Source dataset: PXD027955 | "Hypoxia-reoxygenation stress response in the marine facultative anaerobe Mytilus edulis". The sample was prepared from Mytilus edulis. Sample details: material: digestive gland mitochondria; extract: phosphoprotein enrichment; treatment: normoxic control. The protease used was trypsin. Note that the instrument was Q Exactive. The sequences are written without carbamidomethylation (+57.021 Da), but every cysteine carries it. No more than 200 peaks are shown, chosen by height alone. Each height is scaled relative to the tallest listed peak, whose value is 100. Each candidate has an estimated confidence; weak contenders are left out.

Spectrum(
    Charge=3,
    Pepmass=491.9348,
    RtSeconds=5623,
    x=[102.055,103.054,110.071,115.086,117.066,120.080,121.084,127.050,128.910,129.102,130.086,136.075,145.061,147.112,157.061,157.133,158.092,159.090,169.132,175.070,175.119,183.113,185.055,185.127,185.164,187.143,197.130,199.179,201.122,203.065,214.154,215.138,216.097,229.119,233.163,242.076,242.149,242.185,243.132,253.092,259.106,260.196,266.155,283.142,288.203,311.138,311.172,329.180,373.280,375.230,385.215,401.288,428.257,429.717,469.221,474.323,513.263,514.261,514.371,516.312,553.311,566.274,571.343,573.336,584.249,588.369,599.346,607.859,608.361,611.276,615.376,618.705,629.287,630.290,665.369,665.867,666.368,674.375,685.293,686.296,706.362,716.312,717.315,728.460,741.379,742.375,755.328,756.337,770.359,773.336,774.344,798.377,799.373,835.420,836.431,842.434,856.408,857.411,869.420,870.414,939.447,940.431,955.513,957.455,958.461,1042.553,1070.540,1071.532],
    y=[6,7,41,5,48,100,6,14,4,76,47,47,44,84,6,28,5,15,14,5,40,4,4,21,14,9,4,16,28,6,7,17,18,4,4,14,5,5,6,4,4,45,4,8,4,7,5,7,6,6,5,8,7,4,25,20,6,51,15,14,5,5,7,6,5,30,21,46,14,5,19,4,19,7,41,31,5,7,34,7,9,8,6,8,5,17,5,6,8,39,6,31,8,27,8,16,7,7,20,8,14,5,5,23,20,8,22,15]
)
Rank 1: GSDLREDINTLIK
Conf.: very high
Molecular formula: C62H108N18O23; Calculated mass: 1472.7835 Da; Error: -0.6 ppm; Intensity explained: 42%; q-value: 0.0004; Measured neutral mass: 1472.783 Da; Order not fixed by the main ion series: G1-S2, L4-D7
Fragment ions:
y1 147.112
y2 260.196
y3 373.280
y3^2+ 187.143
y4 474.323
y5 588.369
y10^2+ 607.859
y11^2+ 665.369
b2 145.061
b7 773.336
y1-H2O 129.102
y1-NH3 130.086
y2-H2O 242.185
y5-NH3 571.343
y10-NH3^2+ 599.346
b2-H2O 127.050
b3-H2O 242.076
b7-H2O 755.328
a2 117.066
INT-H2O internal 311.172
INT internal 329.180
DLR internal 385.215
DLRE internal 514.261
E immonium 102.055
y10^2+ isotope 608.361
y11^2+ isotope 665.867
y11^2+ 2nd isotope 666.368
b7 isotope 774.344